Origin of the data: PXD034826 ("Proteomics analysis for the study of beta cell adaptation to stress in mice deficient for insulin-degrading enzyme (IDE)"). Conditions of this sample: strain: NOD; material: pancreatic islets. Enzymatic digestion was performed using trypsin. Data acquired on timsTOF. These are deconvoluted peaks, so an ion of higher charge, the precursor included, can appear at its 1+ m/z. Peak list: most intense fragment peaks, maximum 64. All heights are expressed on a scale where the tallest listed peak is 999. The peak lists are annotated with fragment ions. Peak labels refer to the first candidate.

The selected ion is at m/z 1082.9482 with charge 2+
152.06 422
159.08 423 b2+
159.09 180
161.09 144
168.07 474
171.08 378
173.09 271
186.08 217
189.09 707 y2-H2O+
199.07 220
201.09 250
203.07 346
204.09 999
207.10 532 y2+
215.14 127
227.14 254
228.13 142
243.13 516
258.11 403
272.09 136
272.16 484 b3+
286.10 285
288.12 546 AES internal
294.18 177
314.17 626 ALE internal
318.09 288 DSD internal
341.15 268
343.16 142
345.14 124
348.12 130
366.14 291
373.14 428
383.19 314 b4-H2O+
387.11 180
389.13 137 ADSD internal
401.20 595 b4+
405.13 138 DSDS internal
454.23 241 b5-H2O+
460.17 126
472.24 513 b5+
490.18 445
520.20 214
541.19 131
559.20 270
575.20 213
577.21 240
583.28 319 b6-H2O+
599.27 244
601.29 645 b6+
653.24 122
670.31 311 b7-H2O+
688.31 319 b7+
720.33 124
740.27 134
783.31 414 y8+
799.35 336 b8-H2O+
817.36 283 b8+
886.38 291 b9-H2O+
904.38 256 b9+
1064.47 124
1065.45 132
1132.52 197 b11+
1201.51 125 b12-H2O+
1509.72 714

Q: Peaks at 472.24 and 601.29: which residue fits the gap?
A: The separation is 129.05, consistent with glutamate (E) at residue mass 129.04.

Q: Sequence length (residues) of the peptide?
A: A total of 21 residues.

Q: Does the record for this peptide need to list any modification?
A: None.

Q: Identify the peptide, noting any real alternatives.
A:
1. SALEAESESLDSYTADSDSTS, 0.99

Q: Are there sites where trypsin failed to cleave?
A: Missed cleavages: none.

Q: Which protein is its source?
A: Synaptotagmin-like protein 4 (Sytl4, Q9R0Q1), residues 194 to 214.

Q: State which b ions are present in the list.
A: b2, b3, b4, b5, b6, b7, b8, b9 and b11.